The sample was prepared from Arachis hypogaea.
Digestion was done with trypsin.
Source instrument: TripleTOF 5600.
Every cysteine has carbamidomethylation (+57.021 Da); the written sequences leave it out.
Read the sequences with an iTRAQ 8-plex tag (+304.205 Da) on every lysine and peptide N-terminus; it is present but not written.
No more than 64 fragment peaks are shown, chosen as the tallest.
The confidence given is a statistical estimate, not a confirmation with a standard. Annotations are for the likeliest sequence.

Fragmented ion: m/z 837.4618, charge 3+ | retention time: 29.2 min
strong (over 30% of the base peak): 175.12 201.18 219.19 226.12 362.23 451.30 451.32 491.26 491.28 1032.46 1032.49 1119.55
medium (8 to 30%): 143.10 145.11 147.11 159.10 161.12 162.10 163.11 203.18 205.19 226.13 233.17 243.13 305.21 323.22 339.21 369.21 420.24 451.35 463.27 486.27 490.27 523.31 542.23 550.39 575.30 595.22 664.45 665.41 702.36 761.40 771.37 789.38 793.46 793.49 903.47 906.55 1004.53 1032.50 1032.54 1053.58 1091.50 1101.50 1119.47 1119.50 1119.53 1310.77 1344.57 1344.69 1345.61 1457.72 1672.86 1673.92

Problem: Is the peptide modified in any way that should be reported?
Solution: The answer is no.

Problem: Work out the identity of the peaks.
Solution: 451.32 is y1 +K | 550.39 is y2 +V | 793.49 is y4 +EN | 906.55 is y5 +L | 362.23 is b1 +G | 491.28 is b2 +E | 1032.49 is b7 | 1119.53 is b8 +S | 1457.72 is b11 +PQL | 1101.50 is b8-H2O | 486.27 is int(PQLF) | 305.21 is intact tag

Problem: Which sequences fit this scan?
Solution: GEPNSNESPQLFLENVK
Assignment confidence: 0.99